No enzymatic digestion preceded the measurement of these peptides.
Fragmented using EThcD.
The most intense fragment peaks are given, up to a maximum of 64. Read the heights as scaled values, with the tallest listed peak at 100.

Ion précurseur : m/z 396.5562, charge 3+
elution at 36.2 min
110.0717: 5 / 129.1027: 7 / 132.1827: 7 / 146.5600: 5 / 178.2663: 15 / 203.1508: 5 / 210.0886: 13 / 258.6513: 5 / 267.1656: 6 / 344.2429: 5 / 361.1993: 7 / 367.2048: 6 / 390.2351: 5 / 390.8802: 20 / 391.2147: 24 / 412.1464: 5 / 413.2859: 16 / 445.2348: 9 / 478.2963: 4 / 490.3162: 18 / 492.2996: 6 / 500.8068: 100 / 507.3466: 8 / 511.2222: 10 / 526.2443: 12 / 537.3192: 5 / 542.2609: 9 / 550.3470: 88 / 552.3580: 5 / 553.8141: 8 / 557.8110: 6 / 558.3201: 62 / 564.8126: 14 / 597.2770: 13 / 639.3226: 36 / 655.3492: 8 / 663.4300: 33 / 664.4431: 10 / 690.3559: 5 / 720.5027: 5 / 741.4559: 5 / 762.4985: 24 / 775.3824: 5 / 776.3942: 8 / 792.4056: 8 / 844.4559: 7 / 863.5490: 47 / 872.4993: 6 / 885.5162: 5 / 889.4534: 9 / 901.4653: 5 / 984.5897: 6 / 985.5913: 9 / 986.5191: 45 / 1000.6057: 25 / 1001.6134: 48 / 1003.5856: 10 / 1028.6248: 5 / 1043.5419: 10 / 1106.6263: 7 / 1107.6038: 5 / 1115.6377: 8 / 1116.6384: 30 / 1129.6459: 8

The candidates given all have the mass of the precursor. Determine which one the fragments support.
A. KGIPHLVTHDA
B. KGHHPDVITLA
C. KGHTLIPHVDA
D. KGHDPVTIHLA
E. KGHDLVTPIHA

Pick A, KGIPHLVTHDA. Counting the matched b, y, c and z ions gives 22 for A, 5 for B, 9 for C, 5 for D and 5 for E.

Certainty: 0.99
Fragment matches:
  110.07 imm H
  203.15 c2
  258.65 b5-NH3²⁺
  267.17 b5²⁺
  390.88 parent-NH3³⁺
  391.21 parent-NH3³⁺ M+1
  413.29 c4
  445.23 y8²⁺
  492.30 b9²⁺
  500.81 c9²⁺
  526.24 z5
  542.26 y5
  550.35 c5
  558.32 c10²⁺
  639.32 z6
  655.35 y6
  663.43 c6
  762.50 c7
  776.39 z7
  792.41 y7
  863.55 c8
  889.45 y8
  986.52 z9
  1000.61 c9
  1043.54 z10
  1115.64 c10